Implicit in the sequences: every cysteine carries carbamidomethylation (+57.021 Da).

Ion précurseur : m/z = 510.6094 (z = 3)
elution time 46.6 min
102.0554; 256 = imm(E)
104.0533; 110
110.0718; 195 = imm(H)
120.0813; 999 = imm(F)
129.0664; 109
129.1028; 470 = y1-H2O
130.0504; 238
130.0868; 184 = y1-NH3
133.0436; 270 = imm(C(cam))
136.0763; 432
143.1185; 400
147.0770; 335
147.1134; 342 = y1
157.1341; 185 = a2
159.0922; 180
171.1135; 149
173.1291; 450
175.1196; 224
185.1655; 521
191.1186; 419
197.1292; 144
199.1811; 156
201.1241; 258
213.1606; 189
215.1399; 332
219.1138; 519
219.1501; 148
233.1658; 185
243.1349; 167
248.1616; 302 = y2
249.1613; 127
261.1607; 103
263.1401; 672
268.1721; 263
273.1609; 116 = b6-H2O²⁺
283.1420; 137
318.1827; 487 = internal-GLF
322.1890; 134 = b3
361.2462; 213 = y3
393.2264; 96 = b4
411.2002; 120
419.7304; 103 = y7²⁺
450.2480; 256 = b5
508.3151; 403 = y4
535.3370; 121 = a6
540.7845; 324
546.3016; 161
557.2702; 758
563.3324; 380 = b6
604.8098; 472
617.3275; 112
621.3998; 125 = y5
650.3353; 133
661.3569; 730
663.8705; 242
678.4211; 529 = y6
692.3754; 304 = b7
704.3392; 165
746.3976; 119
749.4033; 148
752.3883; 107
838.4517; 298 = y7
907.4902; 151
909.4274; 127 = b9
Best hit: AIHAGLECGLFLTK (99%)
Modifications: only the fixed ones
Theoretical neutral mass: 1528.8072 Da
Share of listed intensity explained: 39%
Bonds covered: 11 of 13
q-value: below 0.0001
Observed mass: 1528.806 Da
Residues the ladder does not order: A1-H3

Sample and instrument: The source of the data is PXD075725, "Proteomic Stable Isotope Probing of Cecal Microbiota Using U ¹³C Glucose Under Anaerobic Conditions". Experimental condition: organism: mouse cecal microbiota; treatment: 100% U-13C glucose labelling; medium: deoxygenated M9 medium with 0.3 g/L sodium thioglycolate; setting: anaerobic incubation. Enzyme used for proteolysis: trypsin. How were the spectra acquired? On Orbitrap Fusion Lumos, using HCD.